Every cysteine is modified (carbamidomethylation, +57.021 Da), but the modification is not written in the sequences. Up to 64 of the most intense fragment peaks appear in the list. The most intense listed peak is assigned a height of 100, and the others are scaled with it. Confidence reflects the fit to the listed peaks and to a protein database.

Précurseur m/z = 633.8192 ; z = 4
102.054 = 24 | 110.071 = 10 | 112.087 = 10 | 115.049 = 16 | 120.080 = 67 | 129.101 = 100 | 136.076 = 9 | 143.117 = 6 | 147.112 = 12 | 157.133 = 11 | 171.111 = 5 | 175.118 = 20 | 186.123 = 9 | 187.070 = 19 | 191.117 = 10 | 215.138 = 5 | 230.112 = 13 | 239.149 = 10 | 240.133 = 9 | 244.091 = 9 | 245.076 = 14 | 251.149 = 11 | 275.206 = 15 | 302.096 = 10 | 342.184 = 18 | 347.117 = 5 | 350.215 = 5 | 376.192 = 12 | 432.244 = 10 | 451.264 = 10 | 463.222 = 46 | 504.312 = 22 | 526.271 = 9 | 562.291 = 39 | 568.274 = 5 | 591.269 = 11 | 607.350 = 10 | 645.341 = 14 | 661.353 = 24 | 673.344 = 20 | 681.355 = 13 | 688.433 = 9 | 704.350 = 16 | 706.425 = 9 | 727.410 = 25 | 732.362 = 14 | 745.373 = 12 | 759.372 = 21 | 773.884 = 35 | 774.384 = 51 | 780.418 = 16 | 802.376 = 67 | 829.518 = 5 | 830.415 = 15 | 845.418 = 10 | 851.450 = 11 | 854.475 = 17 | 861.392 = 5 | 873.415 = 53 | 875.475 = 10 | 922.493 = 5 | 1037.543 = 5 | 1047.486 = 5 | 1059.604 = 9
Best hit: (carb)-AARPSFEAIGGEDEGKGEAITQKK (moderate, 80%)
Ions assigned: {"y1": 147.11, "y2": 275.21, "y4": 504.31, "y6": 688.43, "y10": 1059.60, "y14 2+": 745.37, "y15 2+": 773.88, "y16 2+": 830.42, "b1": 115.05, "b3": 342.18, "b5": 526.27, "b6": 673.34, "b7": 802.38, "b8": 873.42, "y1-H2O": 129.10, "a6": 645.34, "a7": 774.38, "a8": 845.42, "int GGE": 244.09, "int GED": 302.10, "imm. E": 102.05, "imm. R-NH3": 112.09, "imm. F": 120.08}

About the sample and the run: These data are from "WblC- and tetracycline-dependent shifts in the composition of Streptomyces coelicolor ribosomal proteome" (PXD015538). Species of origin: Streptomyces coelicolor A3(2). Enzymatic digestion was performed using trypsin. Acquired on Q Exactive with HCD.